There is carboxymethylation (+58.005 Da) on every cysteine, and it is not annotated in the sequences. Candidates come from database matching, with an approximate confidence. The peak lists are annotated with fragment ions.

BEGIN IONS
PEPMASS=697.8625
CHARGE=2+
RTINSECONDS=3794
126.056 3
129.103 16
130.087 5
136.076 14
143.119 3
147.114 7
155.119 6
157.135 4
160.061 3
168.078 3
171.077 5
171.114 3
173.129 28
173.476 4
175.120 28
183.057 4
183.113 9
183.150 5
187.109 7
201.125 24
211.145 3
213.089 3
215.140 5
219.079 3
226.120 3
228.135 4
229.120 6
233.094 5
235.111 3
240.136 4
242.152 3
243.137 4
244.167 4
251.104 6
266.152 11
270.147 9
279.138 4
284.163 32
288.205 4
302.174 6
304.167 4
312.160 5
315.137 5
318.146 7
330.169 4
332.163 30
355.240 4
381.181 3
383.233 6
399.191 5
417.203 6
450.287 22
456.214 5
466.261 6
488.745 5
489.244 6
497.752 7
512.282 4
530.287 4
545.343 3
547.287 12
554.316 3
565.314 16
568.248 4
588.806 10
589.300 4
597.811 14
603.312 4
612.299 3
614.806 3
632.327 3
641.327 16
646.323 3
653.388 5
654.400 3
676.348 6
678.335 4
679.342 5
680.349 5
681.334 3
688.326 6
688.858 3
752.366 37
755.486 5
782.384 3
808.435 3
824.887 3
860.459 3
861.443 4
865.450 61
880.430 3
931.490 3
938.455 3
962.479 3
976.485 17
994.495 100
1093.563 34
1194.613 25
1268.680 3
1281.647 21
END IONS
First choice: unassigned
Measured neutral mass: 1393.710 Da

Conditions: Origin (species): Sus scrofa. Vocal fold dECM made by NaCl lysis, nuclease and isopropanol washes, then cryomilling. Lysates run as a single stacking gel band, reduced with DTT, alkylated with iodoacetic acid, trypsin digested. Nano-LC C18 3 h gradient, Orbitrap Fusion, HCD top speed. Recorded for this sample: material: small intestinal submucosa; treatment: decellularized (commercial). Enzyme used for proteolysis: trypsin. Spectra were acquired on Orbitrap Fusion.